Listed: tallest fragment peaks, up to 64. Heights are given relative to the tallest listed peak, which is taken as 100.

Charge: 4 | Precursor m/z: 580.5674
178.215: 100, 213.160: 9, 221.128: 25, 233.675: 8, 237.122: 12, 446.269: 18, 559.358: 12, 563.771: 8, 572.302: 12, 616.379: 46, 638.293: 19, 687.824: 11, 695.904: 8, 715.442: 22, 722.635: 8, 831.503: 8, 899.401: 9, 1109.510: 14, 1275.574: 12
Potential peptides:
1. TFYGLHQDFPSVVLVGLGK(+114.04)K	0.85
Formula: C109H167N27O29; Bonds covered: 5 of 19; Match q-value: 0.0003; Taxon: Homo sapiens; Neutral mass: 2318.240 Da
Annotation: 616.379 [y5], 221.128 [a2], 715.442 [y6], 638.293 [b11-H2O++], 446.269 [y3], 1109.510 [b9], 559.358 [y4], 1275.574 [b11-H2O], 687.824 [b12-H2O++], 213.160 [internal VL]

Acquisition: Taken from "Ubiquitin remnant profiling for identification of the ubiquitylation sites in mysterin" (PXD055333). The material is from Homo sapiens. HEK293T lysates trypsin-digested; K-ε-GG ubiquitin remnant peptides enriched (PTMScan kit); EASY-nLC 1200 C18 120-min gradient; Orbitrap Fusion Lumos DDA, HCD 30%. Sample conditions: strain: HEK293T; material: cells; genotype: mysterin wild type overexpression; extract: K-ε-GG ubiquitin remnant peptide enrichment. enzyme=trypsin. Fragmentation by HCD; spectra measured on Orbitrap Fusion Lumos.